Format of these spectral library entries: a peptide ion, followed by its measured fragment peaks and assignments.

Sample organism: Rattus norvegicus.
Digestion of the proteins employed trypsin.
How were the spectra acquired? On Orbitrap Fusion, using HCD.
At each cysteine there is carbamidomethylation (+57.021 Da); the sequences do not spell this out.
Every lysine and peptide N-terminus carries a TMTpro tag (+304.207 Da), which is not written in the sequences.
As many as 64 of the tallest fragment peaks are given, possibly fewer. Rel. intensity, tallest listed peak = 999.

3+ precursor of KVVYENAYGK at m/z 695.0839
136.076,"136" <imm Y>
173.497,"119"
173.502,"202"
175.119,"139"
198.076,"198"
230.170,"368"
232.177,"97"
233.180,"202"
302.098,"86"
305.214,"381" <intact tag>
311.160,"88"
322.241,"81"
323.225,"428"
333.086,"79"
355.264,"111"
359.120,"102"
369.262,"367" <b1^2>
388.288,"142"
404.799,"94"
412.212,"72"
418.796,"469" <b2^2>
420.241,"64"
451.320,"366" <y1>
454.332,"65"
467.829,"65"
468.330,"500" <b3^2>
472.288,"67"
508.341,"596" <y2>
508.779,"164"
522.777,"116"
530.282,"108"
535.864,"89"
544.282,"68"
549.862,"167" <b4^2>
580.362,"83"
600.386,"85"
614.383,"312" <b5^2>
671.404,"999" <y3>
693.427,"68"
706.923,"318" <b7^2>
737.517,"111" <b1>
742.441,"140" <y4>
781.534,"60"
836.584,"102" <b2>
837.410,"85"
856.484,"202" <y5>
917.488,"75"
935.653,"70" <b3>
950.492,"77"
961.553,"138"
962.053,"222"
963.557,"192"
971.522,"70"
978.542,"60"
985.526,"93" <y6>
1148.591,"184" <y7>
1187.675,"67"
1247.657,"68" <y8>
1762.963,"109"
1764.968,"65"
1768.980,"99"
1770.990,"68"
1772.996,"89"
1775.003,"60"
ID confidence: 99%

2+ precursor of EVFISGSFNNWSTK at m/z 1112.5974
120.081,"79" <imm F>
138.055,"75"
144.466,"52"
159.092,"51" <imm W>
173.497,"255"
173.502,"366"
175.119,"85"
179.170,"97"
226.118,"86"
227.102,"65"
230.170,"512"
232.177,"104"
233.180,"247"
264.850,"58"
288.328,"54"
305.214,"495" <intact tag>
320.065,"52"
323.225,"134"
369.569,"59"
376.289,"57"
388.288,"201"
390.627,"55"
403.499,"58"
404.282,"93"
406.262,"183" <a1>
418.299,"123"
430.230,"79"
434.257,"945" <b1>
440.159,"58"
451.320,"999" <y1>
452.283,"167"
460.253,"60"
480.183,"59"
505.330,"93" <a2>
509.304,"98"
520.207,"53"
530.587,"56"
533.325,"589" <b2>
548.373,"123"
552.368,"276" <y2>
622.389,"75"
639.399,"368" <y3>
652.399,"186" <a3>
680.394,"657" <b3>
765.482,"78" <a4>
775.500,"75"
793.477,"303" <b4>
825.478,"204" <y4>
875.524,"59"
880.510,"140" <b5>
884.047,"86"
900.819,"67"
937.530,"62" <b6>
939.522,"136" <y5>
1005.463,"70"
1018.524,"60"
1024.562,"79" <b7>
1106.082,"68"
1128.575,"77"
1153.621,"82" <b8-H2O>
1166.134,"65"
1206.685,"65"
1344.684,"78" <y9>
1431.718,"87" <y10>
ID confidence: 99%

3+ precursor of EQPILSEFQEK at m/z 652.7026
120.081,"242" <imm F>
165.102,"56"
166.053,"51"
173.497,"18"
173.501,"63"
183.113,"36" <internal LS-H2O>
183.149,"205" <internal PI-CO>
189.087,"27" <internal SE-CO>
199.071,"31" <internal SE-H2O>
201.123,"20" <internal LS>
211.144,"33" <internal PI>
217.082,"58" <internal SE>
230.170,"75"
231.113,"42"
232.177,"18"
233.180,"22"
240.098,"20" <internal QE-H2O>
241.082,"32"
249.123,"18"
258.108,"29" <internal QE>
259.108,"38"
264.134,"25"
276.134,"60" <internal FQ>
279.137,"46"
281.661,"126"
281.679,"22" <y2-H2O^2>
305.214,"79" <intact tag>
312.155,"33"
323.225,"22"
330.188,"136"
345.709,"73" <y3-H2O^2>
364.219,"23"
372.732,"165"
386.730,"108"
388.288,"33"
393.249,"19"
406.261,"22" <a1>
434.257,"233" <b1>
443.271,"19"
450.317,"23"
451.283,"38"
451.320,"409" <y1>
477.783,"17"
533.325,"56"
534.321,"49" <a2>
545.289,"18" <b2-NH3>
561.313,"49"
562.315,"999" <b2>
562.353,"47" <y2-H2O>
580.362,"336" <y2>
632.394,"187"
659.368,"60" <b3>
690.411,"33" <y3-H2O>
691.395,"102" <y3-NH3>
708.421,"104" <y3>
744.457,"99" <a4>
772.452,"331" <b4>
855.489,"85" <y4>
885.536,"89" <b5>
954.557,"32" <b6-H2O>
972.568,"23" <b6>
1071.566,"26" <y6>
1083.601,"21" <b7-H2O>
1101.610,"24" <b7>
ID confidence: 99%